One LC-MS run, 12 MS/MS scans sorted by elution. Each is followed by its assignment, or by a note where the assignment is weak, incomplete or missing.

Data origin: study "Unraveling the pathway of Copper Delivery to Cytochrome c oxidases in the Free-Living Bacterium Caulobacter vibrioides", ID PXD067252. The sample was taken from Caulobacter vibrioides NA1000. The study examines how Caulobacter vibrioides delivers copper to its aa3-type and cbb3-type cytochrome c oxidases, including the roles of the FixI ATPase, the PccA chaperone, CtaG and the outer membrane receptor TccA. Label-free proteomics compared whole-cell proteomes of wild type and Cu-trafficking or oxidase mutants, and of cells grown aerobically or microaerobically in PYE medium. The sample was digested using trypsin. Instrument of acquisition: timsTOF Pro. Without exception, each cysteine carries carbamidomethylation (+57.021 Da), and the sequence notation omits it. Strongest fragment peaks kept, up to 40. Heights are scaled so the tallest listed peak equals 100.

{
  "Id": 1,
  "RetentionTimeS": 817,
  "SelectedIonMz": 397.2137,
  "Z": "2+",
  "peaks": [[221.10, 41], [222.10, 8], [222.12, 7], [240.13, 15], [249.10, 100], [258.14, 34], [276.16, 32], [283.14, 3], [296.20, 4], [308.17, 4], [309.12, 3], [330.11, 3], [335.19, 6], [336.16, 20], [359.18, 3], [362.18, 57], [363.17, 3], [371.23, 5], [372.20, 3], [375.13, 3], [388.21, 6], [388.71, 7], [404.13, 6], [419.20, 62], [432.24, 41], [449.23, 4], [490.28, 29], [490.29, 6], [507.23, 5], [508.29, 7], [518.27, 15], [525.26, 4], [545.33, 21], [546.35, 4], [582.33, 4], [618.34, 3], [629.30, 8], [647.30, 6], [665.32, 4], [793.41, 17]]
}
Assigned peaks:
mz,ion
276.16,y2 +EK
432.24,y4 +GV
545.33,y5 +L
249.10,b2 +[Glu->pyro-Glu]-EH
362.18,b3 +L
419.20,b4 +G
518.27,b5 +V
647.30,b6 +E
258.14,y2-H2O
629.30,b6-H2O
221.10,a2
490.28,a5
388.21,prec-H2O(2+)
308.17,internal HLG
Candidates:
#1 [Glu->pyro-Glu]-EHLGVEK	60%

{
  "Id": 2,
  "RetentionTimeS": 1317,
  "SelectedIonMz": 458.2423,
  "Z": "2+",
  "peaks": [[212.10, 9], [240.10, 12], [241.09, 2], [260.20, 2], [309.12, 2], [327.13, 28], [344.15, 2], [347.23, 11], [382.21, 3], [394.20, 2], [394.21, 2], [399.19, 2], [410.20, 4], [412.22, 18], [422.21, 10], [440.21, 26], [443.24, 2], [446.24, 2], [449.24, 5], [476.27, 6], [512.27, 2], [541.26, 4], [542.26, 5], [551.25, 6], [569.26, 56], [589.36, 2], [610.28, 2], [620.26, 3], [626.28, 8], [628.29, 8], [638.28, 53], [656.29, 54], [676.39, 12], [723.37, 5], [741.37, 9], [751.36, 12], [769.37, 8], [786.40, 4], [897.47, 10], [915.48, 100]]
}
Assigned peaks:
mz,ion
260.20,y2 +LK
347.23,y3 +S
476.27,y4 +E
589.36,y5 +I
676.39,y6 +S
394.21,y7(2+) +E[Dehydrated]
240.10,b2 +QE[Dehydrated]
327.13,b3 +S
440.21,b4 +I
569.26,b5 +E
656.29,b6 +S
769.37,b7 +L
309.12,b3-H2O
422.21,b4-H2O
551.25,b5-H2O
638.28,b6-H2O
751.36,b7-H2O
212.10,a2
412.22,a4
541.26,a5
628.29,a6
741.37,a7
449.24,prec-H2O(2+)
915.48,prec
Candidates:
#1 QE[Dehydrated]SIESLK	85%
Mods: dehydration on E2
Formula: C39H66N10O15
From protein: Large ribosomal subunit protein uL10 (rplJ, B8GZW1)
Location: 7-14
Order taken from the database: none

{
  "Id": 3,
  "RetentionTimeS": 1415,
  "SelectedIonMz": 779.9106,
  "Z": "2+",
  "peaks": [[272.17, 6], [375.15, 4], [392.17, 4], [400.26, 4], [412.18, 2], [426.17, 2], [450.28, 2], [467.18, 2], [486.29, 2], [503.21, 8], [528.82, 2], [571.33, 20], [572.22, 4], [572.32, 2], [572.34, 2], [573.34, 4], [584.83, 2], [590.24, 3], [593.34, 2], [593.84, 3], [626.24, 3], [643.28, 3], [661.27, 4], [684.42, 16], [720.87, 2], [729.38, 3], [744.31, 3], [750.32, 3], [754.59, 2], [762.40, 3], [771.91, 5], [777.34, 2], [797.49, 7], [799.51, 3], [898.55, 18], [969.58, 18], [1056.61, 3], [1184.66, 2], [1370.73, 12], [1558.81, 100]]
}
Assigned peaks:
mz,ion
272.17,y2 +PR
400.26,y3 +K
571.33,y5 +GN
684.42,y6 +I
797.49,y7 +L
898.55,y8 +T
969.58,y9 +A
1056.61,y10 +S
528.82,y10(2+)
1184.66,y11 +Q
1370.73,y13 +AD
729.38,y14(2+) +S
375.15,b4
503.21,b5 +Q
590.24,b6 +S
661.27,b7 +A
720.87,y14-NH3(2+)
572.22,b6-H2O
643.28,b7-H2O
744.31,b8-H2O
1558.81,prec
Candidates:
#1 TSADQSATLIGNKPR	99%
Mods: none
Formula: C64H111N21O24
From protein: TonB-dependent receptor (CCNA_03248, A0A0H3CB68)
Location: 718-732
Order taken from the database: A3-D4, G11-N12, P14-R15

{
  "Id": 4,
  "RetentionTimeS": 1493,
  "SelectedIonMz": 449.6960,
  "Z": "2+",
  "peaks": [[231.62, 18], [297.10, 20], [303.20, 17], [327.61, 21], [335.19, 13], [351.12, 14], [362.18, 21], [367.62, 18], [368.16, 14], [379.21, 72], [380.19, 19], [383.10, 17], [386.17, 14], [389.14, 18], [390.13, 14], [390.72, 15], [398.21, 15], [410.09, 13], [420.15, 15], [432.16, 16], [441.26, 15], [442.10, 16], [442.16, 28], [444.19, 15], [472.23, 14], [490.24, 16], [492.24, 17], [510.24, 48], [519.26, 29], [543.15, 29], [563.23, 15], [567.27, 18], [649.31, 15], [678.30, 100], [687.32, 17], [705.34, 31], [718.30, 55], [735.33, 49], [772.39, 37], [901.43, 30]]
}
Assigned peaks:
mz,ion
379.21,y3 +GFR
510.24,y4 +M
567.27,y5 +G
678.30,y6 +E[Dehydrated]
735.33,y7 +G
368.16,y7(2+)
389.14,b4
362.18,y3-NH3
492.24,y4-H2O
718.30,y7-NH3
Candidates:
#1 YGE[Dehydrated]GMGFR	90%
Mods: dehydration on E3
Formula: C40H55N11O11S
From protein: PKHD-type hydroxylase CC_0027 (CC_0027, Q9AC39)
Location: 87-94
Order taken from the database: G6-R8

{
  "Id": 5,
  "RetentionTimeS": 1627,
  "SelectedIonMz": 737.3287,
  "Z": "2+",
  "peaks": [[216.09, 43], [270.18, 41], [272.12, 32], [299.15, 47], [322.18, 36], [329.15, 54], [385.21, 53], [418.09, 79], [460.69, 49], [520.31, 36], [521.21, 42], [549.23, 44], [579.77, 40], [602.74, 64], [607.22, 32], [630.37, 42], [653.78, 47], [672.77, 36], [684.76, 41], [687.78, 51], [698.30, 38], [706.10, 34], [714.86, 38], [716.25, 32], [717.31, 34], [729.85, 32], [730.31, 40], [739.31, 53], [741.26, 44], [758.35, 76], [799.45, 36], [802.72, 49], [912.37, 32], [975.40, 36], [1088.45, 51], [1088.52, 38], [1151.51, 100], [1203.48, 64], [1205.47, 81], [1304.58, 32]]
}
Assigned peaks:
mz,ion
758.35,y6
975.40,y8 +GC
602.74,y11(2+) +DGG
687.78,y13(2+) +AV
270.18,b3 +VAV
385.21,b4 +D
698.30,b8-H2O
Candidates:
#1 VAVDGGGCSGFQ[Deamidated]YR	25%
#2 VAVDGGGCSGFQYR isolated at M+1	10%
The extra dalton could be deamidation or an isotope peak.

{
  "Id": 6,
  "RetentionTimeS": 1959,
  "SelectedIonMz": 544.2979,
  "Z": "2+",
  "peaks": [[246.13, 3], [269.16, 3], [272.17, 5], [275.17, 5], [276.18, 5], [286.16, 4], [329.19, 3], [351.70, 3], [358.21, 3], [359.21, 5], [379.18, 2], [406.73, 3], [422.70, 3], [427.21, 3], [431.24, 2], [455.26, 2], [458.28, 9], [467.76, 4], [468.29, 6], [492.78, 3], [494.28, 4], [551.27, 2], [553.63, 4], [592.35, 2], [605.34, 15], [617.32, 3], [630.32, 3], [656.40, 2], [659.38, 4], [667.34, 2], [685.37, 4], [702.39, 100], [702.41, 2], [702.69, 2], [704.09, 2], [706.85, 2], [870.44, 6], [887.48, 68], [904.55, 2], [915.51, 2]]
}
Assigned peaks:
mz,ion
272.17,y2 +PR
359.21,y3 +S
458.28,y4 +V
605.34,y5 +F
702.39,y6 +P
351.70,y6(2+)
887.48,y8 +GQ
630.32,b6
685.37,y6-NH3
406.73,y7-H2O(2+)
870.44,y8-NH3
Candidates:
#1 TVGQPFVSPR	99%
Mods: none
Formula: C49H78N14O14
From protein: Citrate synthase (CCNA_01983, A0A0H3C985)
Location: 179-188
Order taken from the database: T1-V2, G3-Q4, P9-R10

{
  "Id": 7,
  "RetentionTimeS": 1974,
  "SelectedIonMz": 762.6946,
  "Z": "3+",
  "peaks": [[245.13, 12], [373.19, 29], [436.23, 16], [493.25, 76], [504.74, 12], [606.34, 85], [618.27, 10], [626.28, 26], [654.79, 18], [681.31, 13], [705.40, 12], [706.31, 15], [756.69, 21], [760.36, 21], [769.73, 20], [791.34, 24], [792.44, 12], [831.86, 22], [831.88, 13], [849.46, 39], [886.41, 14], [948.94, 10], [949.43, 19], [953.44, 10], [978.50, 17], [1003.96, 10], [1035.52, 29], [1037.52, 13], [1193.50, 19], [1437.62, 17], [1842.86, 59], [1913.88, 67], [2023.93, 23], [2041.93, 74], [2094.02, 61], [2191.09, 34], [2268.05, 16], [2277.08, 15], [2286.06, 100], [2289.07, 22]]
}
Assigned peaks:
mz,ion
436.23,y4
493.25,y5 +G
606.34,y6 +L
705.40,y7 +V
792.44,y8 +S
849.46,y9 +G
978.50,y10 +E
1035.52,y11 +G
760.36,y16(2+)
886.41,y18(2+) +N[Deamidated]H
1842.86,y19 +A
1913.88,y20 +A
2041.93,y21 +Q
245.13,b2 +ML
373.19,b3 +Q
626.28,b12(2+)
654.79,b13(2+) +G
1437.62,b14 +E
791.34,b16(2+) +GS
948.94,y20-NH3(2+)
2023.93,y21-H2O
831.86,b17-H2O(2+)
756.69,prec-H2O(3+)
2286.06,prec
Candidates:
#1 MLQAAN[Deamidated]HQGGNQGEGSVLGGFGR	40%
#2 MLQAANHQGGN[Deamidated]QGEGSVLGGFGR	30%
#3 MLQAANHQGGNQ[Deamidated]GEGSVLGGFGR	15%
#4 MLQAANHQ[Deamidated]GGNQGEGSVLGGFGR	15%
The doubt is over which residue is modified.
From protein: AIM24 family protein (CCNA_01172, A0A0H3C5S8)
Location: 253-275

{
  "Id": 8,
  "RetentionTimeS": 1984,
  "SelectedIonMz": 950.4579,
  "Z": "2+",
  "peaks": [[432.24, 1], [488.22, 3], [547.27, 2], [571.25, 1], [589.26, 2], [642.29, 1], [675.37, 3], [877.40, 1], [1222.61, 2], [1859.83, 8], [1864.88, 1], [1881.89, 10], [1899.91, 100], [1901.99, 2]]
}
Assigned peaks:
mz,ion
432.24,y4
547.27,y5 +D
675.37,y6 +K
1222.61,y11
877.40,b16(2+)
488.22,b4-H2O
589.26,b5-H2O
1899.91,prec
Candidates:
#1 EQFTTASNQAFKDGVEK	90%
Mods: none
Formula: C82H126N22O30
From protein: PHB granule-associated protein, phasin2 (CCNA_02242, A0A0H3CBK2)
Location: 12-28
Order taken from the database: E1-A6, S7-F11, G14-E16

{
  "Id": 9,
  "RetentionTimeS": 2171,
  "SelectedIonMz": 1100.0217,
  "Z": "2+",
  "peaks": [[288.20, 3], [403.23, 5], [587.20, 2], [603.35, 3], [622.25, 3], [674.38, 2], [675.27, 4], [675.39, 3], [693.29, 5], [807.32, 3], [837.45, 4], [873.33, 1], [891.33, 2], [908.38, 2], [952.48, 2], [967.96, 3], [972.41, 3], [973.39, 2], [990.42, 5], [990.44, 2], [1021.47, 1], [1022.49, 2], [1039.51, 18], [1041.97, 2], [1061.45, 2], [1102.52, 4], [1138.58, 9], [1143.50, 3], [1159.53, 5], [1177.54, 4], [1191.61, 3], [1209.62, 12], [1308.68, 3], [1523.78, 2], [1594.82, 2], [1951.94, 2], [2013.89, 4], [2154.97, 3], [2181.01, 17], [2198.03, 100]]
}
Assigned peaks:
mz,ion
288.20,y2 +LR
403.23,y3 +D
603.35,y5 +TV
674.38,y6 +A
837.45,y7 +Y
952.48,y8 +D
1039.51,y9 +S
1138.58,y10 +V
1209.62,y11 +A
1308.68,y12 +V
967.96,y18(2+)
622.25,b5
693.29,b6 +A
990.42,b9 +N[Ammonia-loss]TV
1061.45,b10 +A
1022.49,y9-NH3
1191.61,y11-H2O
675.27,b6-H2O
873.33,b8-H2O
972.41,b9-H2O
973.39,b9-NH3
1143.50,b11-NH3
Candidates:
#1 TYNNEAN[Ammonia-loss]TVAVSDYATVDLR	20%
#2 TYN[Ammonia-loss]NEANTVAVSDYATVDLR	5%
#3 TYNN[Ammonia-loss]EANTVAVSDYATVDLR	5%
The doubt is over which residue is modified.

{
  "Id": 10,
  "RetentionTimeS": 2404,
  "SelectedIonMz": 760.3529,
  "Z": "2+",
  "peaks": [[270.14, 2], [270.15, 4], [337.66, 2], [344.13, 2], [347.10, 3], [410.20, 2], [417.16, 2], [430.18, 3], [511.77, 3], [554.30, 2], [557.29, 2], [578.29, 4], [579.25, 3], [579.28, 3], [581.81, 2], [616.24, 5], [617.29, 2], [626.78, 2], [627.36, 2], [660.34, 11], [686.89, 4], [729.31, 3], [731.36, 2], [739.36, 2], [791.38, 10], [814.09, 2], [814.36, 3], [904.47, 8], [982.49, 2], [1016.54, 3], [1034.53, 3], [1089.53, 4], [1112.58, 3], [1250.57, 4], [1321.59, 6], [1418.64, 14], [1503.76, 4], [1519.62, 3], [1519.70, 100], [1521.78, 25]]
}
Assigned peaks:
mz,ion
660.34,y5
791.38,y6 +M
904.47,y7 +L
1250.57,y10 +CGQ[Deamidated]
1321.59,y11 +A
1418.64,y12 +P
270.15,b3 +TPA
430.18,b4 +C
616.24,b6 +GQ[Deamidated]
729.31,b7 +L
1519.70,prec
Candidates:
#1 TPACGQ[Deamidated]LMGELWR	98%
Mods: deamidation on Q6
Formula: C65H102N18O20S2
From protein: N-succinylglutamate 5-semialdehyde dehydrogenase 1 (astD1, Q9AAL5)
Location: 162-174
Order taken from the database: G5-Q6, G9-R13

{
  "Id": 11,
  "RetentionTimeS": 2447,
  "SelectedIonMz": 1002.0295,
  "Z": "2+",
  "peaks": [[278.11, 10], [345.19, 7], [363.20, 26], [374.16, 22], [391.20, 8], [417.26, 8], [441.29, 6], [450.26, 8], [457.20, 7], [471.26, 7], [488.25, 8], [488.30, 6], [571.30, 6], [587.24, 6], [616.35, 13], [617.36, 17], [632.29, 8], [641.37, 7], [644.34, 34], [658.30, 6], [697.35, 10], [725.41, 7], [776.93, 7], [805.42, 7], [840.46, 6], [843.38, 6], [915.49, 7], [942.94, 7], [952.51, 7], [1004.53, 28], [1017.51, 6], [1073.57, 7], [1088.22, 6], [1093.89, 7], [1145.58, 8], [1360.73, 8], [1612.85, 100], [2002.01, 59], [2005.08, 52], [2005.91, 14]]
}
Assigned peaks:
mz,ion
488.30,y4
616.35,y6 +GA
1017.51,y10
1145.58,y12 +GA
1612.85,y17
278.11,b3 +GYG
391.20,b4 +L
488.25,b5 +P
644.34,b7 +GV
915.49,b10 +TIG
1073.57,b12 +AS
840.46,b9-H2O
363.20,a4
Candidates:
#1 GYGLPGVTIGASQAN[Deamidated]GALDLK	90%
#2 GYGLPGVTIGASQ[Deamidated]ANGALDLK	5%
The doubt is over which residue is modified.
Mods: deamidation on N15
Formula: C88H143N23O30
From protein: PF03932 family protein CutC (cutC, B8GZC1)
Location: 87-107
Order taken from the database: G1-G3, G6-V7, T8-I9, Q13-N15, G16-A17, L18-K21

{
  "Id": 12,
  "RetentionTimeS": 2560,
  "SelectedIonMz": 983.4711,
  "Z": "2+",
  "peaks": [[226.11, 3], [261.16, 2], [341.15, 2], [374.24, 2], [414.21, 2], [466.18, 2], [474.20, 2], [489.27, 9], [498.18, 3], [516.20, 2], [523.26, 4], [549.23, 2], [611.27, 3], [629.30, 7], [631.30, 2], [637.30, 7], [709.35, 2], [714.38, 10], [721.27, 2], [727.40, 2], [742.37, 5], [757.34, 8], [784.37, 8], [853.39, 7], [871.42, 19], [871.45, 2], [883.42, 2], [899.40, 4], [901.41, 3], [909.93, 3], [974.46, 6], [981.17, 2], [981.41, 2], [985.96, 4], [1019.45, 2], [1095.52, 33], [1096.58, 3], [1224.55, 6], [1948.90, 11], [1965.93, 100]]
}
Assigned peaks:
mz,ion
523.26,y5
637.30,y6 +N
784.37,y7 +F
899.40,y8 +D
1095.52,y10 +PV
1224.55,y11 +E
853.39,y16(2+)
909.93,y17(2+) +L
261.16,b2 +FL
374.24,b3 +I
489.27,b4 +D
742.37,b7 +N[Ammonia-loss]GV
871.42,b8 +E
714.38,a7
974.46,prec-H2O(2+)
1965.93,prec
Candidates:
#1 FLIDN[Ammonia-loss]GVEPVDFNGYGAR	70%